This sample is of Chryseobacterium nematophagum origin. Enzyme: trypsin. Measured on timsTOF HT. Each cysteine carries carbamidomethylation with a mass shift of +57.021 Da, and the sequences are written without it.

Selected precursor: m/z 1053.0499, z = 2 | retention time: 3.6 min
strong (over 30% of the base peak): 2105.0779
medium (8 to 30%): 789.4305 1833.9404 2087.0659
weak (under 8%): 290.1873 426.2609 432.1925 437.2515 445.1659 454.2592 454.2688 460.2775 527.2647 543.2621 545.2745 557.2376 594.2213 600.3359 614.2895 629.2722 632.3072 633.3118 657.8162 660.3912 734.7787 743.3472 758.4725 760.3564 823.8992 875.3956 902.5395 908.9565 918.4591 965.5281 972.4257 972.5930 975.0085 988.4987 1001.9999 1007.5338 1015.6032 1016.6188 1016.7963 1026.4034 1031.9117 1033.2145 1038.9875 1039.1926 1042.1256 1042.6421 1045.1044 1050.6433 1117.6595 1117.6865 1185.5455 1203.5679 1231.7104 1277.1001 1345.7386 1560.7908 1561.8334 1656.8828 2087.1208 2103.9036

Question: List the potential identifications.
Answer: ASICISQDNTLIESLEIAK
Conf.: near certain
Other possibilities: none in contention

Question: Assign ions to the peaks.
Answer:
m/z 460.28: y4
m/z 660.39: y6
m/z 789.43: y7
m/z 1015.60: y9
m/z 1345.74: y12
m/z 1560.79: y14
m/z 1833.94: y16
m/z 432.19: b4
m/z 545.27: b5
m/z 632.31: b6
m/z 760.36: b7
m/z 875.40: b8
m/z 1203.57: b11
m/z 1656.88: y15-NH3
m/z 908.96: y16-NH3^2+
m/z 527.26: b5-H2O
m/z 614.29: b6-H2O
m/z 743.35: b7-NH3
m/z 972.43: b9-NH3
m/z 1185.55: b11-H2O
m/z 2105.08: precursor
m/z 445.17: internal-SQDN

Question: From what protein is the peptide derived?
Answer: Bifunctional aconitate hydratase 2/2-methylisocitrate dehydratase (D1632_00965, A0A3M7LES2), residues 635 to 653 (other genes whose proteins hold it: 1).

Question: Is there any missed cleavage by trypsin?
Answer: None were missed.

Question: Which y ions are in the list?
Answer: y4, y6, y7, y9, y12, y14 and y16.